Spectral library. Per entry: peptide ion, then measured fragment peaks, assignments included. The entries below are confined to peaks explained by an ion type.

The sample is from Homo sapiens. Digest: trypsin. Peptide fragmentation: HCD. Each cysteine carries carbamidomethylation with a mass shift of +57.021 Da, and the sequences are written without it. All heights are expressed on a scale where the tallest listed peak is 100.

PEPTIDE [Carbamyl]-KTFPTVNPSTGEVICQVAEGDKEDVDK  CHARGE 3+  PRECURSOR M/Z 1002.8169
262.139/33.9 (y2)
289.096/30.6 (int(CQ))
361.209/10.6 (y3)
388.165/10.7 (int(CQV))
412.219/25.1 (int(PTVN))
472.203/11.8 (int(PSTGE))
476.234/11.8 (y4)
571.273/27.1 (int(PSTGEV))
733.373/38.9 (y6)
831.435/24.8 (b7)
905.418/58.6 (y8)
1034.462/31.0 (y9)
1087.495/10.7 (y10-H2O)
1088.504/24.6 (y20^2)
1105.500/100.0 (y10)
1204.565/34.9 (y11)
1285.612/23.2 (b12-NH3)
1294.099/24.1 (y24^2)
1302.639/25.1 (b12)
1315.600/11.9 (y12-NH3)
1401.696/10.5 (b13)
1402.696/12.0 (b13 isotope)
1475.643/10.3 (y13-NH3)
1492.661/43.8 (y13)
1605.732/22.0 (y14)
Reliability: 99%